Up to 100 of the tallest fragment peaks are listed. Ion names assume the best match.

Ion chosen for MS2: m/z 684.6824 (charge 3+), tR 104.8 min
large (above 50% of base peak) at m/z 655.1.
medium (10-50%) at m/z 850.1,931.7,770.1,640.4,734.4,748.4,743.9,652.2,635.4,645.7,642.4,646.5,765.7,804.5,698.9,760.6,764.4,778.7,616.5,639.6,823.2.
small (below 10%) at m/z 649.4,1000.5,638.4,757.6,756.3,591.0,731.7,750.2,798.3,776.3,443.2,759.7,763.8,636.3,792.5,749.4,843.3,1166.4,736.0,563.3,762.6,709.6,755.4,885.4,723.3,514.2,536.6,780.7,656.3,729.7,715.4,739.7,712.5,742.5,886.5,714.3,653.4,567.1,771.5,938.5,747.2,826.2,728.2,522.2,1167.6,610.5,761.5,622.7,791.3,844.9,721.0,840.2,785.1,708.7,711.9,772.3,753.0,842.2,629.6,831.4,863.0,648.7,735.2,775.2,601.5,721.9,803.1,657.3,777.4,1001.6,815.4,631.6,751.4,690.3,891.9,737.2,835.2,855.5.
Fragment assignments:
- 514.2: y4
- 642.4: b11++
- 698.9: b12++
- 734.4: b13++
- 770.1: b14++
- 850.1: b15++
- 931.7: b16++
- 655.1: b17+++
Top candidate: DPFRRGDNILVLAAC[+57.0215]YTA (firm)
Explained intensity: 31%
Cleavages seen: 7 of 17
Protein match: Glutamine synthetase (gln1, Q09179)
Neutral mass: 2051.025 Da
Order not shown by the fragments: D1-V11

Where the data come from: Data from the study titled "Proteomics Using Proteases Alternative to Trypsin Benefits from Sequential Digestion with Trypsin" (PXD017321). Sample from Schizosaccharomyces pombe OY26. Experimental condition: strain: oy26; material: whole cell lysate; extract: in-gel digest with AspN. Proteolysis: Asp-N. Instrument = LTQ Orbitrap Elite; fragmentation = CID. The fragment scans are low resolution (about ±0.5 m/z).